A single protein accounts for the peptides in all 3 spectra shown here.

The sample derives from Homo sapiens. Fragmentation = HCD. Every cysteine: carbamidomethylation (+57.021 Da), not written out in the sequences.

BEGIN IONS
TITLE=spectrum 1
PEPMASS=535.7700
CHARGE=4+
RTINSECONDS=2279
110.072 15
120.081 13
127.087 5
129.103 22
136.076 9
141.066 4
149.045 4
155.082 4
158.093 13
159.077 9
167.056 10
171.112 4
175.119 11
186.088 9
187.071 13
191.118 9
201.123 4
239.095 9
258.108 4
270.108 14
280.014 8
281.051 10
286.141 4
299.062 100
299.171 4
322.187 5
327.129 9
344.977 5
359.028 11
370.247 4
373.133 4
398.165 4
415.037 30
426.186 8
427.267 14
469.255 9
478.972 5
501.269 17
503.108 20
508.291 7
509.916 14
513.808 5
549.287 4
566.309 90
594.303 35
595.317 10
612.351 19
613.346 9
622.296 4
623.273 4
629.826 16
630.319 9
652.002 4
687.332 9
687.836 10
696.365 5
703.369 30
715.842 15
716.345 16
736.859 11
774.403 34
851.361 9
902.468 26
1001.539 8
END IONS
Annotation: 175.119 y1 +R; 322.187 y2 +F; 469.255 y3 +F; 566.309 y4 +P; 703.369 y5 +H; 774.403 y6 +A; 902.468 y7 +Q; 1001.539 y8 +V; 501.269 y8^2+; 594.303 y10^2+ +GE; 629.826 y11^2+ +A; 687.332 y12^2+ +D; 715.842 y13^2+ +G; 509.916 y14^3+ +P; 159.077 b2 +AS; 158.093 b3^2+ +R; 613.346 b7; 549.287 y4-NH3; 141.066 b2-H2O; 127.087 internal GP-CO; 155.082 internal GP; 171.112 internal LG; 186.088 internal GAG; 187.071 internal DA; 258.108 internal AGE; 270.108 internal PGD; 286.141 internal GEV; 299.171 internal VQA; 327.129 internal GPGD; 373.133 internal DAGE; 398.165 internal PGDAG; 110.072 immonium H; 120.081 immonium F; 687.836 y12^2+ M+1; 716.345 y13^2+ M+1
Match: ASRLGAGPGDAGEVQAHPFFR (prob. 99%)

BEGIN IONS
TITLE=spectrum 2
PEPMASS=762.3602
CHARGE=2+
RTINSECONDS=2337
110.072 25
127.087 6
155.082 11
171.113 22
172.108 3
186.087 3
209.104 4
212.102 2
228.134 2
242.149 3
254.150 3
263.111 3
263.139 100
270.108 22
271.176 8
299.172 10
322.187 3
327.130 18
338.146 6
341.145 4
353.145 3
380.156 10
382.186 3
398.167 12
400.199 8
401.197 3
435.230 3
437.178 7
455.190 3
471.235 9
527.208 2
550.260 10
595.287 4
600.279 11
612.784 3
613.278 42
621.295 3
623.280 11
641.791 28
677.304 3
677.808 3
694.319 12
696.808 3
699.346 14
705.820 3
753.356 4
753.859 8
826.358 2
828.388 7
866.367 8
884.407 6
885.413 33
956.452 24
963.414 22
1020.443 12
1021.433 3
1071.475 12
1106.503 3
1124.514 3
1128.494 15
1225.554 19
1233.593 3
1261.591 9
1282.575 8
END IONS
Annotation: 263.139 y2 +PF; 400.199 y3 +H; 471.235 y4 +A; 600.279 y5 +Q[Deamidated]; 699.346 y6 +V; 828.388 y7 +E; 885.413 y8 +G; 956.452 y9 +A; 1071.475 y10 +D; 1128.494 y11 +G; 1225.554 y12 +P; 613.278 y12^2+; 1282.575 y13 +G; 641.791 y13^2+; 677.304 y14^2+ +A; 705.820 y15^2+ +G; 171.113 b2 +LG; 242.149 b3 +A; 299.172 b4 +G; 1124.514 b13; 1261.591 b14 +H; 382.186 y3-H2O; 696.808 y15-H2O^2+; 435.230 b6-H2O; 550.260 b7-H2O; 621.295 b8-H2O; 1106.503 b13-H2O; 271.176 a4; 1233.593 a14; 753.356 prec-H2O^2+; 127.087 internal GP-CO; 155.082 internal GP; 186.087 internal GAG; 209.104 internal AH; 212.102 internal GPG; 270.108 internal PGD; 327.130 internal GPGD; 338.146 internal Q[Deamidated]AH; 341.145 internal PGDA; 398.167 internal PGDAG; 527.208 internal PGDAGE; 110.072 immonium H; 677.808 y14^2+ M+1
Match: LGAGPGDAGEVQ[Deamidated]AHPF (prob. 99%)

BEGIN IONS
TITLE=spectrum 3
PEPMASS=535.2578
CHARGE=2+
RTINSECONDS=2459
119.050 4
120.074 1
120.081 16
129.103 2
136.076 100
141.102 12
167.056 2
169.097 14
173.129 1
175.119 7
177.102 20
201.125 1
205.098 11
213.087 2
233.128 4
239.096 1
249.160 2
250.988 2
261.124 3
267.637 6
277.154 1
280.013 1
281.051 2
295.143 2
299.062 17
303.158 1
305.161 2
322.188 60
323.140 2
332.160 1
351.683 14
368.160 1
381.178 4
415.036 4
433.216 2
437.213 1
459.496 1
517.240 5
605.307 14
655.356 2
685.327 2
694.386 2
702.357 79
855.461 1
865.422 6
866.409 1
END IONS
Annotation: 175.119 y1 +R; 322.188 y2 +F; 437.213 y3 +D; 267.637 y4^2+ +P; 605.307 y5 +A; 303.158 y5^2+; 702.357 y6 +P; 351.683 y6^2+; 865.422 y7 +Y; 433.216 y7^2+; 205.098 b2 +GF; 368.160 b3 +Y; 305.161 y2-NH3; 517.240 y4-NH3; 685.327 y6-NH3; 177.102 a2; 141.102 internal PA-CO; 169.097 internal PA; 213.087 internal PD; 233.128 internal YP-CO; 261.124 internal YP; 332.160 internal YPA; 381.178 internal PAPD; 120.081 immonium F; 136.076 immonium Y
Match: GFYPAPDFR (prob. 99%)

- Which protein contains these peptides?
  Ribosomal protein S6 kinase beta-1 (RPS6KB1, P23443).

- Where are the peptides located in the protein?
  GFYPAPDFR (9-17), ASRLGAGPGDAGEVQAHPFFR (333-353), LGAGPGDAGEVQAHPF (336-351).

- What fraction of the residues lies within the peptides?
  They account for 30 of the protein's 525 residues (6%).